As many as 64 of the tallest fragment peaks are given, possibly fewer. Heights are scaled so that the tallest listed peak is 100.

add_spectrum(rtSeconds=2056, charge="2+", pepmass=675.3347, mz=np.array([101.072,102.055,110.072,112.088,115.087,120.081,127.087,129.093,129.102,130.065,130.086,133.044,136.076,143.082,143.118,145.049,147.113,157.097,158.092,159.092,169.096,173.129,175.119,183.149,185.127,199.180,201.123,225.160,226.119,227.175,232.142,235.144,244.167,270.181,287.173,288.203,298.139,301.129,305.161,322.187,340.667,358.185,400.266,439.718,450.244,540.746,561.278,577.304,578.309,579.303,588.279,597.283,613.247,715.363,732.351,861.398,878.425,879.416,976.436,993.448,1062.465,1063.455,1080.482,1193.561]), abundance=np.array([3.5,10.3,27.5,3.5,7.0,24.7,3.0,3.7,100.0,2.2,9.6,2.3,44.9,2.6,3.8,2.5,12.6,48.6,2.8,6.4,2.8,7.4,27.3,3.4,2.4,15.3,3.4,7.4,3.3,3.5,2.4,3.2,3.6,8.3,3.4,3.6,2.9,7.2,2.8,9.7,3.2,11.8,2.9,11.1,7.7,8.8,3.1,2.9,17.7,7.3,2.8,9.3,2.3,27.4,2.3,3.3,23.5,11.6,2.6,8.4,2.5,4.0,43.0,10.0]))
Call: [Carbamyl]-IISDYHQQFR - 0.99
Formula: C60H88N18O18
Calculated mass: 1348.6524 Da
Precursor mass error: +1.8 ppm
Protein's organism: Homo sapiens
Order not fixed by the main ion series: none
Ions assigned: y1 = 175.119 | y2 = 322.187 | y3 = 450.244 | y4 = 578.309 | y5 = 715.363 | y5^2+ = 358.185 | y6 = 878.425 | y6^2+ = 439.718 | y7 = 993.448 | y8 = 1080.482 | y8^2+ = 540.746 | y9 = 1193.561 | y9^2+ = 597.283 | b1 = 157.097 | b2 = 270.181 | b9^2+ = 588.279 | y1-NH3 = 158.092 | y2-NH3 = 305.161 | y4-NH3 = 561.278 | y6-NH3 = 861.398 | y7-NH3 = 976.436 | y8-H2O = 1062.465 | y8-NH3 = 1063.455 | a1 = 129.102 | int IS-CO = 173.129 | int IS = 201.123 | int YH = 301.129 | imm(Q) = 101.072 | imm(H) = 110.072 | imm(R-NH3) = 112.088 | imm(F) = 120.081 | imm(Y) = 136.076

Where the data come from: The sample originates from Homo sapiens. Sample details: material: lung tissue; clinical group: lung squamous cell carcinoma tumor; method: label-free LC-MS/MS, Q Exactive, basic reversed-phase fractionation; fraction: bRPLC fraction 06. The enzyme used for digestion was trypsin. Fragmentation type: HCD.